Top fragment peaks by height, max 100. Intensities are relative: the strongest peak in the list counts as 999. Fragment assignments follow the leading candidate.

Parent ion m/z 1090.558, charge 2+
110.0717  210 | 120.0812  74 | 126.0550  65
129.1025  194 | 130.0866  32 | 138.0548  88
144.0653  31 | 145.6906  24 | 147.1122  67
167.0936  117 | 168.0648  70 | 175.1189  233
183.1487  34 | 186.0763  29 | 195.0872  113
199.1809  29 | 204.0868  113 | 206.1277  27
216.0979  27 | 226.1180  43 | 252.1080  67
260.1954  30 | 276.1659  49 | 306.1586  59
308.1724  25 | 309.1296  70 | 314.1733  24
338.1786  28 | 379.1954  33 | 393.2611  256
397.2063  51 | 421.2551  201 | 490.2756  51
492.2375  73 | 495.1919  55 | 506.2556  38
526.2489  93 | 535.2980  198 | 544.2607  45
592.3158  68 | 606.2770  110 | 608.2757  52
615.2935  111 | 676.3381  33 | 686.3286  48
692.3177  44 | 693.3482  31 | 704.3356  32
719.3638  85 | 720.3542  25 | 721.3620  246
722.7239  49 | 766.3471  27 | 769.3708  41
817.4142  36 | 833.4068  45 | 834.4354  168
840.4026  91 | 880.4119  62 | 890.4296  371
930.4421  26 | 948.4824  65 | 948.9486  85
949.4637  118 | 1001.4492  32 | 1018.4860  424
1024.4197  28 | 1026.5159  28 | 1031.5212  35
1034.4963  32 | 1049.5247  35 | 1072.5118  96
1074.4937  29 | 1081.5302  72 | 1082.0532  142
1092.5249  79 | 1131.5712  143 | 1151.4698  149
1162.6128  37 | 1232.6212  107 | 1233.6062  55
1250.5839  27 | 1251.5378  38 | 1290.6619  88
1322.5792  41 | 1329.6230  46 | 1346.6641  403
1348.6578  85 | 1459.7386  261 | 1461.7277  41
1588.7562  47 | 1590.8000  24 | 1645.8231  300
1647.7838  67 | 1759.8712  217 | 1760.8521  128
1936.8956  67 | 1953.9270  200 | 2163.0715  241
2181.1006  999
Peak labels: 175.1189 y1 +R, 306.1586 y2 +M, 492.2375 y3 +W, 606.2770 y4 +N, 719.3638 y5 +L, 833.4068 y6 +N, 890.4296 y7 +G, 1018.4860 y8 +Q, 1131.5712 y9 +I, 1232.6212 y10 +T, 1346.6641 y11 +N, 1459.7386 y12 +I, 1645.8231 y14 +GE, 1759.8712 y15 +N, 948.9486 y16^2 +H, 1953.9270 y17 +G, 421.2551 b4, 535.2980 b5 +N, 592.3158 b6 +G, 721.3620 b7 +E, 834.4354 b8 +I, 948.4824 b9 +N, 1049.5247 b10 +T, 1162.6128 b11 +I, 1290.6619 b12 +Q, 1461.7277 b14 +GN, 1001.4492 y8-NH3, 1329.6230 y11-NH3, 1936.8956 y17-NH3, 704.3356 b7-NH3, 817.4142 b8-NH3, 1031.5212 b10-H2O, 199.1809 a2, 393.2611 a4, 1081.5302 p-H2O^2, 1082.0532 p-NH3^2, 167.0936 internal GH-CO, 195.0872 internal GH, 216.0979 internal NT, 252.1080 internal HN, 308.1724 internal LGH, 309.1296 internal GHN, 110.0717 imm(H)
Potential peptides:
1. LLGHNGEINTIQGNLNWMR (prob. 99%)
Modified residues: none
Formula: C94H150N30O28S
Calculated mass: 2179.0957 Da
Explained intensity: 56%
Backbone bonds with an ion: 17 of 18
Protein's organism: Brachypodium distachyon
Residues whose order the peaks leave open: none

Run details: The sample material stems from Brachypodium distachyon. Recorded for this sample: material: leaf; health: healthy; extract: co-immunoprecipitation eluate, in-gel trypsin digest. The sample was digested using trypsin. Mass spectrometer used: Q Exactive HF. Where isotope peaks gave a fragment's charge, it was converted to its singly charged m/z.